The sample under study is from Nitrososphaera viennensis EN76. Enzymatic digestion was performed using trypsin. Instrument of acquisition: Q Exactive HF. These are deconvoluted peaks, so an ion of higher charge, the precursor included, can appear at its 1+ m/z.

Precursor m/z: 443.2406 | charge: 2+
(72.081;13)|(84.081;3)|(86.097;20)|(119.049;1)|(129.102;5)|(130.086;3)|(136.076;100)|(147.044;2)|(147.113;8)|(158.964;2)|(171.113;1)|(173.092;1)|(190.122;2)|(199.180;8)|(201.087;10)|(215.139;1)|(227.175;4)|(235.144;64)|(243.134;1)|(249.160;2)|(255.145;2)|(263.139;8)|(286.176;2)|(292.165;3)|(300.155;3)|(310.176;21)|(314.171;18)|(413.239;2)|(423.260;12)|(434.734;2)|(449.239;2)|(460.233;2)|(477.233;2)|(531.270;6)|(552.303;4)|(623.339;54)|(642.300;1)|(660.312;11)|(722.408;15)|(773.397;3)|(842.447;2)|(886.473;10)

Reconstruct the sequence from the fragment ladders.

In neutral form, the 2+ precursor at m/z 443.2406 has a mass of 884.467 Da.

y ladder (C-terminus first), start = water + proton (19.018):
y1 147.113: +128.095 = K
y2 310.176: +163.063 = Y
y3 423.260: +113.084 = L/I
y4 552.303: +129.043 = E
y5 623.339: +71.036 = A
y6 722.408: +99.069 = V
Gap between the last y ion and the whole peptide (MH+): 163.07 = Y

The spectrum is assigned to YVAELYK, calculated mass 884.464 Da. Note that the steps do not separate L from I.

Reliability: almost certain
Fragment ions: imm(V) (72.081); imm(K-NH3) (84.081); imm(L/I) (86.097); y1-H2O (129.102); y1-NH3 (130.086); imm(Y) (136.076); y1 (147.113); int VA (171.113); int AE-CO (173.092); int AE (201.087); int EL-CO (215.139); a2 (235.144); int EL (243.134); b2 (263.139); y2-H2O (292.165); int VAE (300.155); y2 (310.176); int AEL (314.171); int VAEL (413.239); y3 (423.260); int AELY (477.233); y4 (552.303); y5 (623.339); y6 (722.408)